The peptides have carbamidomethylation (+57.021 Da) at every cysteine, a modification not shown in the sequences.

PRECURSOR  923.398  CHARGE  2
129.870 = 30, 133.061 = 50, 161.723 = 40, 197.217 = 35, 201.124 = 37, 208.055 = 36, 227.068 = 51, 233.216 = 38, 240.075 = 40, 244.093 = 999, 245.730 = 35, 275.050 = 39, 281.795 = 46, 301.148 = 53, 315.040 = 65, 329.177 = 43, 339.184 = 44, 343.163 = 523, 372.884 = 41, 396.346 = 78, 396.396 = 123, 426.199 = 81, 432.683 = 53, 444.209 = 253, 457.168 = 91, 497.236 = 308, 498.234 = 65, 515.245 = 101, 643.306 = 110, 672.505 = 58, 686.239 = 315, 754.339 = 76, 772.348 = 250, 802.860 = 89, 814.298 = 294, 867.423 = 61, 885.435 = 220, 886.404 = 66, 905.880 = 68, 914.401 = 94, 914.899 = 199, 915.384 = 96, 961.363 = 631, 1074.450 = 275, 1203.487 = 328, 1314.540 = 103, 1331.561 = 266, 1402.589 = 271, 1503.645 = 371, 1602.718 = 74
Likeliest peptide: DQVTAQEIFQDNHEDG
Confidence in the match: very strong
Mods: none | Monoisotopic mass: 1844.7813 Da | Matched intensity: 83% | Neutral mass: 1844.781 Da
Fragment assignments: 201.12 = int(VT); 227.07 = b2-NH3+; 244.09 = b2+; 343.16 = b3+; 426.20 = b4-H2O+; 444.21 = b4+; 457.17 = y4+; 497.24 = b5-H2O+; 515.25 = b5+; 643.31 = b6+; 686.24 = y6+; 754.34 = b7-H2O+; 772.35 = b7+; 814.30 = y7+; 867.42 = b8-H2O+; 885.44 = b8+; 914.40 = precursor-H2O++; 914.90 = precursor-NH3++; 961.36 = y8+; 1074.45 = y9+; 1203.49 = y10+; 1314.54 = y11-NH3+; 1331.56 = y11+; 1402.59 = y12+; 1503.65 = y13+; 1602.72 = y14+

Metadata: In terms of species, the sample is from Homo sapiens. These are HCD spectra.